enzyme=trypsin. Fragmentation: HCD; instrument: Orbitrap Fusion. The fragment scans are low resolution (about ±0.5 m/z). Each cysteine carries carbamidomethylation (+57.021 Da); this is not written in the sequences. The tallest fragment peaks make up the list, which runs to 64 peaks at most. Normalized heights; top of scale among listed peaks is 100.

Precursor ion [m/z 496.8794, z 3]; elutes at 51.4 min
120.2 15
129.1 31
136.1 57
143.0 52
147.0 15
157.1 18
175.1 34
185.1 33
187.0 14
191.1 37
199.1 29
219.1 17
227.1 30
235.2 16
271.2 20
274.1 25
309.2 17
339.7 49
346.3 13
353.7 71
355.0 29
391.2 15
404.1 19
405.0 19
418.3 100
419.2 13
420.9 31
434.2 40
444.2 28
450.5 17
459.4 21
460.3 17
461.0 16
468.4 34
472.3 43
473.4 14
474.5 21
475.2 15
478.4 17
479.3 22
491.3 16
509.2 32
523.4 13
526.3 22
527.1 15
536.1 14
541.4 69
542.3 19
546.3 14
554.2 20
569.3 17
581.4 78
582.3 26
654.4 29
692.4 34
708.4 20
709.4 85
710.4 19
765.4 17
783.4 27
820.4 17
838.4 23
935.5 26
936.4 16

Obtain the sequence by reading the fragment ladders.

Converting the precursor at m/z 496.8794 (3+) to neutral mass gives 1487.616 Da.

y-ion ladder, read starting at the C-terminus, from H2O plus a proton (19.018):
y1 175.1: +156.1 = R
y2 274.1: +99.0 = V
y3 434.2: +160.1 = C(+57.02)
y4 581.4: +147.2 = F
y5 709.4: +128.0 = K/Q
y6 838.4: +129.0 = E
y7 935.5: +97.1 = P
Beyond the last y ion, up to the whole peptide (MH+): 553.1 = a stretch that the mass alone does not identify

b fragments, read from the N-terminus, starting with one proton (1.007):
b2 219.1: +218.1 = a mass that would fit A + F, or A + M(+15.99), or M + S
b4 391.2: +172.1 = a mass that would fit A + T, or D + G
b5 554.2: +163.0 = Y

Partial sequence: <gap 218.1><gap 172.1>YPE(K/Q)FCVR.

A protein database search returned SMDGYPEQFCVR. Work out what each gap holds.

218.1 = SM (calculated 218.073)
172.1 = DG (calculated 172.048)
Its calculated mass is 1487.617 Da, and the precursor gives 1487.616.

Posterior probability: 0.99
Peaks accounted for: 709.4 (y5), 581.4 (y4), 136.1 (Y immonium), 434.2 (y3), 191.1 (a2), 468.4 (y7++), 175.1 (y1), 582.3 (y4 iso1), 935.5 (y7), 274.1 (y2), 838.4 (y6), 554.2 (b5), 710.4 (y5 iso1), 157.1 (y1-H2O), 219.1 (b2), 936.4 (y7 iso1), 391.2 (b4), 120.2 (F immonium), 536.1 (b5-H2O)